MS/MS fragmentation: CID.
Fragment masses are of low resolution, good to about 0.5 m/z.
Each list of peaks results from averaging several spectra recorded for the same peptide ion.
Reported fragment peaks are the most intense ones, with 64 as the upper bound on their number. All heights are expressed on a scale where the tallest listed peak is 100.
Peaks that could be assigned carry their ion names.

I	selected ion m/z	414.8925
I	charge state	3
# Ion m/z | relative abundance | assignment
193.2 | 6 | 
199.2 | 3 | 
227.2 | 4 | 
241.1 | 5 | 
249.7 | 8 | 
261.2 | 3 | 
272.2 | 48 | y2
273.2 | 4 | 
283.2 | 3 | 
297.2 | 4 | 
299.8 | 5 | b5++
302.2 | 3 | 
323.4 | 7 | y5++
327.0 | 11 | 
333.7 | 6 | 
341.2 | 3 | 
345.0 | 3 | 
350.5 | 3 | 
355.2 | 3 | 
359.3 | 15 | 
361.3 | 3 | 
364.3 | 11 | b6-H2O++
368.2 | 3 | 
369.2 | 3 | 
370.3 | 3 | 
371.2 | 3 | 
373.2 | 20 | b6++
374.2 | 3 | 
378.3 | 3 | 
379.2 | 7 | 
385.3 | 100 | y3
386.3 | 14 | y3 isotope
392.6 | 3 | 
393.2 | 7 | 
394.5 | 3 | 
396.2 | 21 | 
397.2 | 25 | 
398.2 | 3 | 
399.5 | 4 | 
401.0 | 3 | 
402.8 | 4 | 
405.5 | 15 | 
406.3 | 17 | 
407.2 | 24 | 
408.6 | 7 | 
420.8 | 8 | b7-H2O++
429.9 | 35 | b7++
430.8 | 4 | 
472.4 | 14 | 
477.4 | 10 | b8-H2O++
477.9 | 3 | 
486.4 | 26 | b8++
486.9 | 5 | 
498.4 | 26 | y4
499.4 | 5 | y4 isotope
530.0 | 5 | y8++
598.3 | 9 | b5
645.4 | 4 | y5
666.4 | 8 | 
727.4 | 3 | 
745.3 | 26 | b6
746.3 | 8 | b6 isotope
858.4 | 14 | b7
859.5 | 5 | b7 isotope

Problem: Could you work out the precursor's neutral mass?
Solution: 1241.656 Da, where the mass equals 3 times (m/z − 1.00728).

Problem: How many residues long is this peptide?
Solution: Residues: 10.

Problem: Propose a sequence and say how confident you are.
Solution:
#1 SPHFEFILPR: 99%

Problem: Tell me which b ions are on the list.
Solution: b5, b6, b7 and b8.

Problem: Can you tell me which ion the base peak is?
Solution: What appears at m/z 385.3 is y3, namely the last 3 residues (LPR), charge 1+.

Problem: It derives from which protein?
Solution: Acetolactate synthase, mitochondrial (ilv1, P36620), residues 123 to 132.